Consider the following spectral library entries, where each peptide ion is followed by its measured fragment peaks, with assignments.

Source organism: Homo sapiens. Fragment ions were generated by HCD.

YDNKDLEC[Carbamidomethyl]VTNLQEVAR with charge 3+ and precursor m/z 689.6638
147.113 9
158.092 4 y1-NH3
159.092 10
166.087 4
171.113 3 int VA
173.128 3 int VT-CO
175.119 42 y1
183.112 8 int VT-H2O
187.144 4
197.129 3
199.071 3
200.139 8 int NL-CO
201.123 18 int VT
209.091 5
213.087 3
215.139 11 int LE-CO
216.098 19 int TN
226.118 4
228.133 4 int NL
229.131 4 y2-NH3
232.110 14 int C[Carbamidomethyl]V-CO
233.092 5
242.149 5 int LQ
243.134 12 int LE
246.156 24 y2
247.108 3
251.102 12 a2
258.108 5 int QE
258.144 5
260.107 8 int C[Carbamidomethyl]V
267.115 12
279.097 20 b2
290.080 5 int EC[Carbamidomethyl]
292.660 5 y5-H2O^2
295.110 11
297.155 3
317.127 5
323.137 3
329.180 3 int TNL
340.156 3
343.143 4
345.224 30 y3
358.170 9 int DNK
360.155 3
371.140 3
371.189 4 int LQE
388.254 3
393.137 8 b3
424.154 9
439.694 3 b7^2
448.211 4
456.257 4 y4-H2O
457.240 4 y4-NH3
458.270 20
471.252 3 int NKDL
474.206 7
474.266 46 y4
505.715 9
510.705 3 b8-H2O^2
518.187 3 int DLEC[Carbamidomethyl]
519.710 12 b8^2
521.237 4 b4
553.260 3
559.283 4
569.255 3 b9^2
584.316 3 y5-H2O
585.297 14 y5-NH3
586.290 5 y10-H2O^2
602.326 73 y5
611.266 4 b10-NH3^2
612.310 9
618.252 5 b5-H2O
636.263 16 b5
646.272 3
666.359 4
676.337 4
715.411 48 y6
725.391 9
749.341 16 b6
795.401 4
812.429 15 y7-NH3
829.449 76 y7
850.385 3
860.378 4 b7-H2O
861.364 4 b7-NH3
878.386 32 b7
907.322 3
913.470 32 y8-NH3
930.499 100 y8
941.454 3
947.409 16
961.445 3
1010.433 3
1012.541 5 y9-NH3
1021.411 5
1029.560 14 y9
1038.414 25 b8
1110.459 3
1137.511 5
1189.597 4 y10
Probability: 0.99